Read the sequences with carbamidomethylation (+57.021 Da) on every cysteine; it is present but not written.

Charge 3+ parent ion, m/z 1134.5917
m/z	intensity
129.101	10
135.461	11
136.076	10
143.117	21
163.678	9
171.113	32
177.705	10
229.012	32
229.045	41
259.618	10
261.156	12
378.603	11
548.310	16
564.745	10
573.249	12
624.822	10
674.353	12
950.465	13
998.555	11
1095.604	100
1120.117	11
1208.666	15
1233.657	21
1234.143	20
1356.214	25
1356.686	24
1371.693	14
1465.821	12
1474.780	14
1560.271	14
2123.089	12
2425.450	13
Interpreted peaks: y10 at 1095.604 | b2 at 171.113 | a2 at 143.117 | y21++ at 1233.657 | y10++ at 548.310 | y11 at 1208.666 | y2 at 261.156 | y13 at 1465.821 | b7-H2O at 674.353 | y9 at 998.555 | y1-H2O at 129.101 | immonium Y at 136.076
Peptide candidates:
1. AVIGSTYMLTQDEVLWEKELPPGVEELLNK (60%)
Neutral mass: 3400.753 Da

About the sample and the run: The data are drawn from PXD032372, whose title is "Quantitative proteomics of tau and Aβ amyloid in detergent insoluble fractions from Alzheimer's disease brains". Sample species: Homo sapiens. 1% sarkosyl extraction of frontal cortex, 100,000g pellet, trypsin or Lys-N digestion, stable isotope labelled standards, label-free LC-MS/MS on Orbitrap. Sample conditions: material: frontal cortex; clinical group: Alzheimer's disease. Digestion protease: trypsin. Acquisition: HCD on Orbitrap Eclipse.